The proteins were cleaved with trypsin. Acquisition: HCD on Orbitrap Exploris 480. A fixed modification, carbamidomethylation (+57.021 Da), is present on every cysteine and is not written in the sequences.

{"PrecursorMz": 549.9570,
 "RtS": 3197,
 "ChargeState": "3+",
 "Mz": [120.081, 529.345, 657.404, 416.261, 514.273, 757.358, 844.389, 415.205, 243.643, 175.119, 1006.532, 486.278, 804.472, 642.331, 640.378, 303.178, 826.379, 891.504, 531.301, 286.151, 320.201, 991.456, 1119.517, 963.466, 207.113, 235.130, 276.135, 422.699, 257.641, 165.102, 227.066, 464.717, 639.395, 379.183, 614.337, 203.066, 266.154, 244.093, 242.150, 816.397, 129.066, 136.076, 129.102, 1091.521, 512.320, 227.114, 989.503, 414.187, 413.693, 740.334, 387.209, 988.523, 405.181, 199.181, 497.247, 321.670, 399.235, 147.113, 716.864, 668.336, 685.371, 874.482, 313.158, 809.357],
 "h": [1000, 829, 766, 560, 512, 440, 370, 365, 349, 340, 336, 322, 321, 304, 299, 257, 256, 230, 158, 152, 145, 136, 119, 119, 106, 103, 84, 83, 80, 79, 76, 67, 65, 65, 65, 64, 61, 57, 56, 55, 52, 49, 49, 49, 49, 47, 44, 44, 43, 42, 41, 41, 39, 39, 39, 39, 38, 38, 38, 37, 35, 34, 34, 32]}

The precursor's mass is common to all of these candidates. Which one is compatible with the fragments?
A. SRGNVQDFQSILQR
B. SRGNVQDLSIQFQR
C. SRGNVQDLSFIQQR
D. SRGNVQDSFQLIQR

D fits best.

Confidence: 0.99
Labelled peaks: 120.081 imm(F); 175.119 y1; 203.066 internal-DS; 227.114 b2-NH3; 242.150 internal-QL; 244.093 internal-QD; 257.641 b5²⁺; 276.135 internal-FQ; 286.151 y2-NH3; 303.178 y2; 313.158 b6-NH3²⁺; 321.670 b6²⁺; 379.183 b7²⁺; 387.209 a4; 399.235 y3-NH3; 413.693 b8-H2O²⁺; 414.187 b8-NH3²⁺; 415.205 b4; 416.261 y3; 422.699 b8²⁺; 486.278 a5; 497.247 b5-NH3; 512.320 y4-NH3; 514.273 b5; 529.345 y4; 614.337 a6; 640.378 y5-NH3; 642.331 b6; 657.404 y5; 740.334 b7-NH3; 757.358 b7; 804.472 y6; 816.397 a8; 826.379 b8-H2O; 844.389 b8; 874.482 y7-NH3; 891.504 y7; 963.466 a9; 988.523 y8-H2O; 989.503 y8-NH3; 991.456 b9; 1006.532 y8; 1091.521 a10; 1119.517 b10